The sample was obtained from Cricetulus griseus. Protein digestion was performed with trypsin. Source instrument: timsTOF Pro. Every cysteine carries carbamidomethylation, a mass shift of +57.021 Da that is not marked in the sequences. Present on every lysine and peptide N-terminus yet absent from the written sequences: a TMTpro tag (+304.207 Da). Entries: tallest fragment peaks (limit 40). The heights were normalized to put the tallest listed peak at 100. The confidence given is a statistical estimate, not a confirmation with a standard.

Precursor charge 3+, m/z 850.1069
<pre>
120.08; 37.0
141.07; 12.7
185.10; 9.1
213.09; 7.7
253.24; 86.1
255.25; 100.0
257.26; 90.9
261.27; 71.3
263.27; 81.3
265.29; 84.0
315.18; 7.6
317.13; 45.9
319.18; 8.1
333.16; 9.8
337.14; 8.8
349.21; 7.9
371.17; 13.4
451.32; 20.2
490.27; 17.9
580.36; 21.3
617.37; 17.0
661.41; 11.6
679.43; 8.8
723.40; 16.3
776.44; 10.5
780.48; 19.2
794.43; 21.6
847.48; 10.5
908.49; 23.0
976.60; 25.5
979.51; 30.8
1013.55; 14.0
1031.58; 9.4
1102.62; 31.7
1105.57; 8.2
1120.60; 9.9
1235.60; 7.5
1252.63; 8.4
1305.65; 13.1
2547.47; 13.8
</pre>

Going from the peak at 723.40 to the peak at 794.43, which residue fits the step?
The distance between the peaks is 71.03, which fits the residue mass of alanine (A), 71.04.

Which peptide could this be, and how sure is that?
AEAFANAWSAMGQETVEK - confident

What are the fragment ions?
mz,ion
120.08,immonium F
333.16,internal FAN
451.32,y1
580.36,y2
661.41,y3-H2O
679.43,y3
723.40,b4
780.48,y4
794.43,b5
908.49,b6
979.51,b7
1235.60,b9-NH3
1252.63,b9
1305.65,b10-H2O

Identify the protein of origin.
COMM domain-containing protein 10 isoform X2 (Commd10, A0A9J7JCX0), residues 107 to 124; it is shared, with other genes numbering 1.

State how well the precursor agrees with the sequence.
Calculated m/z: 850.1048; error: +2.5 ppm.

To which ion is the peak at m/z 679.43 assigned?
m/z 679.43 is y3: the last 3 residues (VEK), charge 1+.

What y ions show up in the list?
y1, y2, y3 and y4.